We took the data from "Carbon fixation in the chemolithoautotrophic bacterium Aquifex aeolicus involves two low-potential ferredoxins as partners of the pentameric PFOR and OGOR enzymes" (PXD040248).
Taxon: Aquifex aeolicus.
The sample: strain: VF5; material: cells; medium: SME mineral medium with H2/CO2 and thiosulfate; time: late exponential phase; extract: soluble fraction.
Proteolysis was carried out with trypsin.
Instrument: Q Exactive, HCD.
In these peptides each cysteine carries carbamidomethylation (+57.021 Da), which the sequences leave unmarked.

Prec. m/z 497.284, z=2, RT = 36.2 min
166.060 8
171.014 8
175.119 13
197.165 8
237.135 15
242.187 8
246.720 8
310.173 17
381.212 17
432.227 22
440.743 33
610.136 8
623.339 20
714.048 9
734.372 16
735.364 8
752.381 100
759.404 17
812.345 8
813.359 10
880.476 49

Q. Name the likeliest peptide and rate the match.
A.
1. IKELEAYK | 99%

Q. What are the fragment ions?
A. 242.187 [b2], 310.173 [y2], 381.212 [y3], 432.227 [y7-NH3++], 440.743 [y7++], 623.339 [y5], 734.372 [y6-H2O], 752.381 [y6], 880.476 [y7]

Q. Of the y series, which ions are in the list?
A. y2, y3, y5, y6 and y7.

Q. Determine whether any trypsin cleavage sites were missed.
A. 1 (after K2).

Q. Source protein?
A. Histidinol-phosphate aminotransferase (hisC, O67857), residues 6 to 13.

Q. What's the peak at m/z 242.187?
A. Assignment for m/z 242.187: b2, i.e. the first 2 residues (IK), charge 1+.